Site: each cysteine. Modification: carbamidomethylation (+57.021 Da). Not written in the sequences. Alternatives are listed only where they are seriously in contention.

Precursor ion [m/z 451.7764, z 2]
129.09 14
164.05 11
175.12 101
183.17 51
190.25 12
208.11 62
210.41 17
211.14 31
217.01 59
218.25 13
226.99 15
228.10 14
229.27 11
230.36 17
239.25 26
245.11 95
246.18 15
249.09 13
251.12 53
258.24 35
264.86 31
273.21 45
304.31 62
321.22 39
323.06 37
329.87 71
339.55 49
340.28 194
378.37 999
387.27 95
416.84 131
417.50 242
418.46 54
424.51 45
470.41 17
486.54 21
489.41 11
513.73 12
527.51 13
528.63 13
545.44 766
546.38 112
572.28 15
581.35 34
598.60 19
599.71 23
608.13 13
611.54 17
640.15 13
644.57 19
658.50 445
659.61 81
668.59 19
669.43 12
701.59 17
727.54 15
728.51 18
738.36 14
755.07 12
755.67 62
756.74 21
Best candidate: FPIKLER
P(correct): 99%
Modified residues: none | Molecular formula: C43H71N11O10 | Matched intensity: 74% | Backbone bonds with an ion: 6 of 6 | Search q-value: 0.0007 | Observed mass: 901.538 Da | Residues the ladder does not order: none
Fragment assignments:
175.12 → y1
304.31 → y2
417.50 → y3
545.44 → y4
273.21 → y4²⁺
658.50 → y5
329.87 → y5²⁺
755.67 → y6
378.37 → y6²⁺
245.11 → b2
486.54 → b4
340.28 → b3-H2O
581.35 → b5-H2O
418.46 → y3 iso1
546.38 → y4 iso1
659.61 → y5 iso1
756.74 → y6 iso1

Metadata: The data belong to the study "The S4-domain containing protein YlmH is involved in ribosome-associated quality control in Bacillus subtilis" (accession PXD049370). In terms of species, the sample is from Bacillus subtilis subsp. subtilis str. 168. Conditions of this sample: strain: 168; material: cells; medium: LB; extract: anti-FLAG affinity pull-down, in-gel tryptic digest. Proteolysis: trypsin. For these measurements the instrument was Q Exactive Plus. Expect fragment mass errors of up to 0.5 m/z.